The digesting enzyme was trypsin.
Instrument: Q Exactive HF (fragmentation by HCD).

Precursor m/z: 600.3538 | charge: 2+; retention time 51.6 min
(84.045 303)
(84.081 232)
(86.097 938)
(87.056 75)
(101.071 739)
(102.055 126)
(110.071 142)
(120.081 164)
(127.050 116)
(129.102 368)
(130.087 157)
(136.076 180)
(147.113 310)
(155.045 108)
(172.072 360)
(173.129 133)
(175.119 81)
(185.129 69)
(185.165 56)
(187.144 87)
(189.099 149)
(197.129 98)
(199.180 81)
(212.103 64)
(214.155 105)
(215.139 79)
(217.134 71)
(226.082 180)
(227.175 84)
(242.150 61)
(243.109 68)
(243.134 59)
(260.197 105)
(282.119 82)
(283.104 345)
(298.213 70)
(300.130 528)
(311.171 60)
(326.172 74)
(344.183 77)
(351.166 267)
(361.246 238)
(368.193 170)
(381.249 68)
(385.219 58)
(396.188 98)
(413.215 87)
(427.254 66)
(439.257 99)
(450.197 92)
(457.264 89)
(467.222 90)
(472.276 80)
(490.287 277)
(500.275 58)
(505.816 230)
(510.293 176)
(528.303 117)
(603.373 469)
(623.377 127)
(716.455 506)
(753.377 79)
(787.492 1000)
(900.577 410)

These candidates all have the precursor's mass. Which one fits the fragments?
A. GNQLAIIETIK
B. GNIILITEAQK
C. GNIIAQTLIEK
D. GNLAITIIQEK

Option A. In terms of matched b and y ions, the counts are 11 for A, 2 for B, 3 for C and 2 for D.

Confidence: very strong, 99%
Ions assigned: 147.113 = y1 +K, 260.197 = y2 +I, 361.246 = y3 +T, 490.287 = y4 +E, 603.373 = y5 +I, 716.455 = y6 +I, 787.492 = y7 +A, 900.577 = y8 +L, 172.072 = b2 +GN, 300.130 = b3 +Q, 413.215 = b4 +L, 129.102 = y1-H2O, 130.087 = y1-NH3, 472.276 = y4-H2O, 505.816 = y9-H2O++, 155.045 = b2-NH3, 282.119 = b3-H2O, 283.104 = b3-NH3, 396.188 = b4-NH3, 467.222 = b5-NH3, 385.219 = a4, 185.129 = int LA, 187.144 = int TI-CO, 197.129 = int TI-H2O, 199.180 = int II-CO, 214.155 = int QL-CO, 215.139 = int TI, 227.175 = int II, 242.150 = int QL, 243.109 = int NQ, 243.134 = int IE, 298.213 = int LAI, 326.172 = int IET-H2O, 344.183 = int IET, 427.254 = int AIIE, 457.264 = int IIET, 84.045 = immonium E-H2O, 84.081 = immonium K-NH3, 86.097 = immonium L/I, 87.056 = immonium N, 101.071 = immonium Q, 102.055 = immonium E